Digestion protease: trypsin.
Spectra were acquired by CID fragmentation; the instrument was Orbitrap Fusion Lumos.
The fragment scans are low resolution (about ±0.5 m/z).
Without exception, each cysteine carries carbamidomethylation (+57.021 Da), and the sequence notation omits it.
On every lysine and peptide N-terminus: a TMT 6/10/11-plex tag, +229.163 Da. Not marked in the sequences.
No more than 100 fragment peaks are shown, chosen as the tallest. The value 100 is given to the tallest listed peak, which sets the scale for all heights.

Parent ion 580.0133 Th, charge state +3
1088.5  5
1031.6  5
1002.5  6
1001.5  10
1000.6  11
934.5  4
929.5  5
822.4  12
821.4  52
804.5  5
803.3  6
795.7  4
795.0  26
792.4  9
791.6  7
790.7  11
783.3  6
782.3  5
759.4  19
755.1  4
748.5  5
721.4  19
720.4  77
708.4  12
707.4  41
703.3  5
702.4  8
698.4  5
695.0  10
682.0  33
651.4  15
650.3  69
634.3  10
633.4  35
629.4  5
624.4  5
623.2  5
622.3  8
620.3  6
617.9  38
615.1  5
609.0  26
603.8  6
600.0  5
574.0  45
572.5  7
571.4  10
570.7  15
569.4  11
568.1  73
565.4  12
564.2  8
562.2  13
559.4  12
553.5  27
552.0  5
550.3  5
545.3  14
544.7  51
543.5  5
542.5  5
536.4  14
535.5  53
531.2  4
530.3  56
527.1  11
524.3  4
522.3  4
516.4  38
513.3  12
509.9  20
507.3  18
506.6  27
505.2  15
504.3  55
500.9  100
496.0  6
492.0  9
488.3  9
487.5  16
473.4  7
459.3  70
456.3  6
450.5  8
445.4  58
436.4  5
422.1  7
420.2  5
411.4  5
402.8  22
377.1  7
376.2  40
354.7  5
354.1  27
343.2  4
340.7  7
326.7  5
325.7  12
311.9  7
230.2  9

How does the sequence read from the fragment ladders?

The precursor appears at m/z 580.0133 with charge 3+; its neutral mass is 1737.018 Da.

Starting from water plus a proton (19.018), the y series reads from the C-terminus:
y1 376.2: +357.2 = K(+229.16)
y2 504.3: +128.1 = Q
y3 633.4: +129.1 = E
y4 720.4: +87.0 = S
y5 821.4: +101.0 = T
y6 934.5: +113.1 = L/I
y7 1031.6: +97.1 = P
y8 1088.5: +56.9 = G
End of the y ladder to MH+: 649.5 = residues left unassigned

In the b series, reading runs from the N-terminus and begins at a proton (1.007):
b1 343.2: +342.2 = L/I with the terminal +229.16
b2 456.3: +113.1 = L/I
b3 513.3: +57.0 = G
b4 650.3: +137.0 = H
b5 707.4: +57.1 = G

The match is the peptide ILGHGPLTSEQK. Its calculated mass is 1737.019 Da. The mass differences alone cannot distinguish L from I.

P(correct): 0.99
Fragment annotation:
* 500.9 = b8-H2O^2
* 720.4 = y4
* 459.3 = b7^2
* 650.3 = b4
* 504.3 = y2
* 821.4 = y5
* 544.7 = y8^2
* 574.0 = prec-H2O^3
* 707.4 = b5
* 376.2 = y1
* 617.9 = b10^2
* 516.4 = y7^2
* 633.4 = y3
* 682.0 = b11^2
* 553.5 = b9^2
* 609.0 = b10-H2O^2
* 402.8 = b6^2
* 509.9 = b8^2
* 721.4 = y4 13C
* 507.3 = y7-H2O^2
* 651.4 = b4 13C
* 505.2 = y2 13C
* 325.7 = b4^2
* 708.4 = b5 13C
* 513.3 = b3
* 822.4 = y5 13C
* 1000.6 = b8-H2O
* 634.3 = y3 13C
* 702.4 = y4-H2O
* 377.1 = y1 13C
* 456.3 = b2
* 1031.6 = y7
* 1088.5 = y8
* 698.4 = y11^2
* 934.5 = y6
* 343.2 = b1